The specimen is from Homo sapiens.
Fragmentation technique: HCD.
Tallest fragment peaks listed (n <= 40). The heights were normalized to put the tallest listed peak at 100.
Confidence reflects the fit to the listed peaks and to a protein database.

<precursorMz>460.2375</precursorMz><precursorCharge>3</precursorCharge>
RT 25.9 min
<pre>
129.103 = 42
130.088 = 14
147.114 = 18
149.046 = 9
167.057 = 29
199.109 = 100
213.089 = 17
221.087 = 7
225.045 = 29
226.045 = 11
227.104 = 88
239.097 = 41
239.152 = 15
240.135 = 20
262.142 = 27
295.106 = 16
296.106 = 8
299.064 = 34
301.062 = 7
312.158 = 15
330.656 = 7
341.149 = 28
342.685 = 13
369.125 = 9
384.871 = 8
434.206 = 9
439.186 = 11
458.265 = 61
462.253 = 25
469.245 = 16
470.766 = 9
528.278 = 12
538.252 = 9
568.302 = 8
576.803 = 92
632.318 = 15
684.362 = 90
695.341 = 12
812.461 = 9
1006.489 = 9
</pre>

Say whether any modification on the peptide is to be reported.
No reportable modification.

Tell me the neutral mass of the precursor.
M = (m/z − 1.00728) × 3 = 1377.691 Da.

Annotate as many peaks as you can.
y1+ at 147.114 | y2+ at 262.142 | y4+ at 458.265 | y6+ at 684.362 | y6++ at 342.685 | y7+ at 812.461 | y8++ at 470.766 | y9++ at 528.278 | y10++ at 576.803 | y10+++ at 384.871 | b2+ at 227.104 | b4+ at 439.186 | b6+ at 695.341 | y1-H2O+ at 129.103 | y1-NH3+ at 130.088 | y8-NH3++ at 462.253 | y11-H2O++ at 632.318 | a2+ at 199.109 | int PD at 213.089 | int PVD at 312.158 | int PDQ at 341.149 | int PDQK at 469.245 | int PEPVD at 538.252

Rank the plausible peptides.
1) PEPDQKPEPVDK (confident, 99%)